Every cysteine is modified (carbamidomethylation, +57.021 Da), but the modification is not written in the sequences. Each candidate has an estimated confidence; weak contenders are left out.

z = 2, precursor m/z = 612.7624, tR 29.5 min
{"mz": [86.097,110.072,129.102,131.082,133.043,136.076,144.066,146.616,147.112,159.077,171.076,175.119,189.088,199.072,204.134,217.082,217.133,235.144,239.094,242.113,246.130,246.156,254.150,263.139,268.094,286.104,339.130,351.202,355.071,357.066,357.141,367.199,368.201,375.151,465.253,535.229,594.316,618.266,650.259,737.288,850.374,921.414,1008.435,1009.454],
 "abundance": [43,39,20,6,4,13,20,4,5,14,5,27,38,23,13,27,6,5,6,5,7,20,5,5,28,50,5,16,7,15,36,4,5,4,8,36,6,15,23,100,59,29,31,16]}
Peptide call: DTSALSDCEAR, 0.99
Modifications: only the fixed ones
Formula: C46H77N15O22S
Share of listed intensity explained: 67%
Bond coverage: 8 of 10
Source protein: C-type lectin domain-containing protein (DPMN_100975, A0A9D4LGP6)
Neutral mass: 1223.510 Da
Cleavage: one end was not made by the enzyme
Residues whose order the peaks leave open: D1-T2, C8-E9
Peaks accounted for:
- y(1), 175.12
- y(2), 246.16
- y(4), 535.23
- y(5), 650.26
- y(6), 737.29
- y(7), 850.37
- y(8), 921.41
- y(9), 1008.44
- b(2), 217.08
- b(4), 375.15
- b(2)-H2O, 199.07
- b(3)-H2O, 286.10
- b(4)-H2O, 357.14
- a(2), 189.09
- int. SA-CO, 131.08
- int. SA, 159.08
- imm(L/I), 86.10
- imm(C(cam)), 133.04

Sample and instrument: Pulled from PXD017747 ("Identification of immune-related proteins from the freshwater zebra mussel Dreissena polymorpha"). The sample under study is from Dreissena polymorpha. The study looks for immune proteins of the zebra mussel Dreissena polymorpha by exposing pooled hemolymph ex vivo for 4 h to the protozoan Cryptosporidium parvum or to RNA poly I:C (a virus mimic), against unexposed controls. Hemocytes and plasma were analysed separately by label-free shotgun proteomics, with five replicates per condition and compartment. Digestion was done with trypsin. For these measurements the instrument was Q Exactive HF.